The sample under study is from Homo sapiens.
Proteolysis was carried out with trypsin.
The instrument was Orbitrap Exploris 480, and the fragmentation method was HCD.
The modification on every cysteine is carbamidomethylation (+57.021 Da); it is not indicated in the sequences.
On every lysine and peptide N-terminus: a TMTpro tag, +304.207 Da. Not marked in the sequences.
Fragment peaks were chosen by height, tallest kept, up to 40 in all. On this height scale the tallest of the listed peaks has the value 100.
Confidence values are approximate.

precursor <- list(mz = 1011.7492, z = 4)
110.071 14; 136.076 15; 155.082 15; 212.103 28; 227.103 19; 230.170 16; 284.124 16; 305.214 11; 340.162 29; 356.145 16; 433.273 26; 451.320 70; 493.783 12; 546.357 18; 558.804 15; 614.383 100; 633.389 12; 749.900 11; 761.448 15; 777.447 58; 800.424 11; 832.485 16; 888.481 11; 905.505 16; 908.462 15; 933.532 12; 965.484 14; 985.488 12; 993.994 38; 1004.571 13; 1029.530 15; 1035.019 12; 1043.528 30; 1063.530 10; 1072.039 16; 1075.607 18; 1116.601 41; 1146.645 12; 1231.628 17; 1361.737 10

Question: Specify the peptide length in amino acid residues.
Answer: The peptide is 32 residues long.

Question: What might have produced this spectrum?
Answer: QLSQATAAATNHTTDNGVGPEEESVDPNQYYK, 0.99

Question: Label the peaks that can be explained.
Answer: y1+ 451.320, y2+ 614.383, y3+ 777.447, y4+ 905.505, y6+ 1116.601, y6++ 558.804, y7+ 1231.628, b1+ 433.273, b2+ 546.357, b3+ 633.389, b4+ 761.448, b5+ 832.485, b6+ 933.532, b7+ 1004.571, b8+ 1075.607, b9+ 1146.645, b11+ 1361.737, b12++ 749.900, b13++ 800.424, b15++ 908.462, b16++ 965.484, b17++ 993.994, b18++ 1043.528, b19++ 1072.039, y4-NH3+ 888.481, b17-NH3++ 985.488, b18-NH3++ 1035.019, b19-NH3++ 1063.530, GP internal 155.082, PN internal 212.103, PE internal 227.103, GPE internal 284.124, HTT internal 340.162, PEE internal 356.145, immonium H 110.071, immonium Y 136.076, cleaved tag 305.214